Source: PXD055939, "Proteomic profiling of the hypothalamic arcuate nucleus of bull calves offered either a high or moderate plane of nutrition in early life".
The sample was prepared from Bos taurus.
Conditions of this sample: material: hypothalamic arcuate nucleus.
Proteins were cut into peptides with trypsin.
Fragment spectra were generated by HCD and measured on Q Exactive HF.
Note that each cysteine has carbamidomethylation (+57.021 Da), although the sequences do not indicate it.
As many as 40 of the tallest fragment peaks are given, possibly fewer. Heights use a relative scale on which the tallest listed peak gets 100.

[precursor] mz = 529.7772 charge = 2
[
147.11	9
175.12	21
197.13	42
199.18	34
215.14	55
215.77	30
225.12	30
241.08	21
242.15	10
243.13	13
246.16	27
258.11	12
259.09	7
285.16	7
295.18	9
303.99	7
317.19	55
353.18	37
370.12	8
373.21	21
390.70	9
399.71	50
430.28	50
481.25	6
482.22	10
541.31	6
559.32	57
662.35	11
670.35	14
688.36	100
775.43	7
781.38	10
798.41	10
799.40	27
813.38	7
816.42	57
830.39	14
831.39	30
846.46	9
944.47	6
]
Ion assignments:
175.12: y_1 +R
246.16: y_2 +A
317.19: y_3 +A
430.28: y_4 +L
559.32: y_5 +E
688.36: y_6 +E
816.42: y_7 +Q
243.13: b_2 +EL
541.31: y_5-H2O
670.35: y_6-H2O
798.41: y_7-H2O
799.40: y_7-NH3
399.71: y_7-H2O^2+
225.12: b_2-H2O
353.18: b_3-H2O
482.22: b_4-H2O
215.14: a_2
241.08: int EE-H2O
242.15: int LQ
258.11: int QE
259.09: int EE
Best hit: ELQEELAAR - almost certain
Formula: C44H75N13O17
Calculated mass: 1057.5404 Da
Share of listed intensity explained: 71%
Protein: Synemin (SYNM, E1BIS6)
Residues: 196-204
Taxon: Bos taurus
Observed mass: 1057.540 Da
Order not fixed by the main ion series: E1-L2